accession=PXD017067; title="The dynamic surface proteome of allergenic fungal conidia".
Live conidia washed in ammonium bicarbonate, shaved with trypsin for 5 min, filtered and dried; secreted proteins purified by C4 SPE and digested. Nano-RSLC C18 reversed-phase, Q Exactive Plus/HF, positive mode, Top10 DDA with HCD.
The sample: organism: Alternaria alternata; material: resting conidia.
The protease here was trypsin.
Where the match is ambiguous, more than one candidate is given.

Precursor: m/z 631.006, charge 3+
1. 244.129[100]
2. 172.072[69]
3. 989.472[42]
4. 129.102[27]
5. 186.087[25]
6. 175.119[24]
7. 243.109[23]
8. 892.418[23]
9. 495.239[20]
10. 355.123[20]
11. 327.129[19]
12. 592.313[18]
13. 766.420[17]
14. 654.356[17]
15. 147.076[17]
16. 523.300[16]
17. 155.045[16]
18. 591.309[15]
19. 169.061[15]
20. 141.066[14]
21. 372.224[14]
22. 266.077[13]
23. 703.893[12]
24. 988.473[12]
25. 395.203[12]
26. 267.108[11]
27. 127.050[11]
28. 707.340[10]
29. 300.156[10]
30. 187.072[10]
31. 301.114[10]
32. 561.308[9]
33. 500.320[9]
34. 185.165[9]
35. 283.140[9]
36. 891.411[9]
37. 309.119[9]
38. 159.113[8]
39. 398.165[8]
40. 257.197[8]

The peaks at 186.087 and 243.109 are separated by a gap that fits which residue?
The spacing comes out at 57.022. That corresponds to glycine (G), residue mass 57.021.

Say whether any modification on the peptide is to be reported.
No modifications to list.

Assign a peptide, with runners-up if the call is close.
{"ANGEIVSVNQIHEKKPQ": 0.99}

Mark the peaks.
147.08 = y1 | 169.06 = b2-NH3 | 186.09 = b2 | 243.11 = b3 | 244.13 = y2 | 300.16 = internal GEI | 301.11 = internal NGE | 355.12 = b4-NH3 | 372.22 = y3 | 395.20 = internal HEK | 500.32 = y4 | 523.30 = internal HEKK | 561.31 = y9 2+ | 654.36 = y11 2+ | 703.89 = y12 2+ | 766.42 = y6

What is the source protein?
60S ribosomal protein L20 (AA0117_g11984, A0A4Q4N0L4, Alternaria alternata), residues 64 to 80 (not unique: other genes encoding it, 1).